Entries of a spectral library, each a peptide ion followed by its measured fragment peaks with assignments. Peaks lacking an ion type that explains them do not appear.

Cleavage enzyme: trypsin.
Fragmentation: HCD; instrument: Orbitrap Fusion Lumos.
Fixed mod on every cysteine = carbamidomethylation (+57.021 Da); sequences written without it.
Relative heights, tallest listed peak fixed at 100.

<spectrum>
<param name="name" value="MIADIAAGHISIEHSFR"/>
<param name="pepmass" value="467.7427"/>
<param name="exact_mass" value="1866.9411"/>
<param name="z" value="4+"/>
<mz>104.053 110.072 120.081 157.134 159.077 175.120 185.129 187.072 195.089 201.124 217.138 229.119 245.133 266.126 300.157 337.164 409.221 442.232 479.927 546.281 563.296 591.807 627.326 662.845 675.324 719.387 776.900 788.409 812.419 875.440 988.525</mz>
<rel_int>14.3 11.0 14.8 10.8 5.7 6.9 8.0 7.3 8.5 22.3 100.0 5.5 10.5 9.9 18.8 10.2 10.7 7.7 5.9 13.0 11.4 17.2 26.2 50.0 11.1 14.7 15.1 6.9 8.9 40.7 20.2</rel_int>
<label>"immonium M" "immonium H" "immonium F" "int(IA-CO)" "int(AD-CO)" "y1" "int(IA)" "int(AD)" "int(GH)" "int(IS)" "a2" "int(DI)" "b2" "int(AGH)" "int(IAD)" "int(AAGH)" "y3" "y12+++" "y13+++" "y4" "y9++" "y10++" "y11++" "y12++" "y5" "y13++" "y14++" "y6" "y15++" "y7" "y8"</label>
</spectrum>
Confidence: 99%

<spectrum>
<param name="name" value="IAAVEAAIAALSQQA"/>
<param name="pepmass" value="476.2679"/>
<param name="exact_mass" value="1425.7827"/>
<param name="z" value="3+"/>
<mz>101.071 157.134 185.129 200.103 201.087 216.099 218.114 256.166 300.157 327.204 328.162 329.147 343.198 344.158 371.194 416.179 433.205 457.244 484.278 555.315 598.357 626.352 739.436 810.473</mz>
<rel_int>29.3 44.9 46.8 43.4 54.8 38.4 42.8 37.5 13.5 13.6 13.7 24.6 12.4 19.7 21.1 24.8 14.6 12.7 14.1 55.5 14.2 100.0 28.7 18.9</rel_int>
<label>"immonium Q" "a2" "b2" "y2-H2O" "y2-NH3" "int(SQ)" "y2" "b3" "int(AVE)" "int(AAIA)" "y3-H2O" "y3-NH3" "int(AALS)" "int(SQQ)" "int(AAVE)" "y4-NH3" "y4" "int(LSQQ)" "b5" "b6" "a7" "b7" "b8" "b9"</label>
</spectrum>
Confidence: 99%

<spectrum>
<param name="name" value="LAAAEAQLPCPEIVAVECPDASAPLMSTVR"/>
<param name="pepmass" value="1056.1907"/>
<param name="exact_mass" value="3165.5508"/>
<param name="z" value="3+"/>
<mz>143.118 171.113 175.120 213.088 227.103 258.092 284.125 290.082 340.188 456.247 462.269 484.188 527.285 597.273 622.822 655.344 696.341 702.837 768.425 803.448 874.485 961.517 1025.512 1032.555 1147.582 1200.078 1244.635 1251.608 1364.693 1404.667 1533.709</mz>
<rel_int>7.2 6.6 7.1 8.1 8.6 8.0 10.5 8.1 9.4 11.9 16.4 10.1 10.3 16.2 26.9 33.3 18.1 21.4 73.1 69.8 26.6 31.9 16.4 16.9 8.9 9.0 100.0 12.6 9.1 26.1 16.8</rel_int>
<label>"int(VA-CO)" "int(VA)" "y1" "int(PD)" "int(PE)" "int(PC)" "int(PDA)" "int(EC)" "int(PEI)" "b5" "y4" "int(PCPE)" "b6" "int(PCPEI)" "y12++" "b7" "int(PCPEIV)" "y13++" "b8" "y7" "y8" "y9" "b10" "y10" "y11" "y22++" "y12" "b12" "b13" "y13" "y14"</label>
</spectrum>
Confidence: 99%